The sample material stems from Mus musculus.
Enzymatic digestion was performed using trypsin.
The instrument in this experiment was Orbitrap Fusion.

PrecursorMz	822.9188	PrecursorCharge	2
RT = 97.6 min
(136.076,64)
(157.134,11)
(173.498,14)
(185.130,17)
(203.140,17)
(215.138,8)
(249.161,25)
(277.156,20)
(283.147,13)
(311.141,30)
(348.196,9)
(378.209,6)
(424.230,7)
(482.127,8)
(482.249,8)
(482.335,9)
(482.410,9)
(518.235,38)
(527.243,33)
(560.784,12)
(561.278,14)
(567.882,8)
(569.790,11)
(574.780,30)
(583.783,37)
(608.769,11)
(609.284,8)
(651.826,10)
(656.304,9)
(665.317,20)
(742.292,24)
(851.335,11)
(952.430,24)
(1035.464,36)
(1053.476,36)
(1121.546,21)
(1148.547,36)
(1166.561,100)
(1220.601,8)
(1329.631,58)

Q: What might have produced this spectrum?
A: ALGSDHC[Carboxymethyl]PITLYLAL 99%

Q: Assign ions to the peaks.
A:
| m/z | ion |
|---|---|
| 203.140 | y(2) |
| 185.130 | b(2) |
| 742.292 | b(7) |
| 952.430 | b(9) |
| 1053.476 | b(10) |
| 527.243 | b(10)++ |
| 1166.561 | b(11) |
| 583.783 | b(11)++ |
| 1329.631 | b(12) |
| 665.317 | b(12)++ |
| 1035.464 | b(10)-H2O |
| 518.235 | b(10)-H2O++ |
| 1148.547 | b(11)-H2O |
| 574.780 | b(11)-H2O++ |
| 656.304 | b(12)-H2O++ |
| 157.134 | a(2) |
| 249.161 | int(LY-CO) |
| 277.156 | int(LY) |
| 348.196 | int(YLA) |
| 378.209 | int(TLY) |
| 136.076 | immonium Y |

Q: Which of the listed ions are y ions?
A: y2.

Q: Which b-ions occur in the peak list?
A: b2, b7, b9, b10, b11 and b12.

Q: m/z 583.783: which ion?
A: What appears at m/z 583.783 is b(11)++, namely the first 11 residues (ALGSDHCPITL), charge 2+.

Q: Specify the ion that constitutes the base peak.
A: It is b(11) at m/z 1166.561: the first 11 residues (ALGSDHCPITL), charge 1+.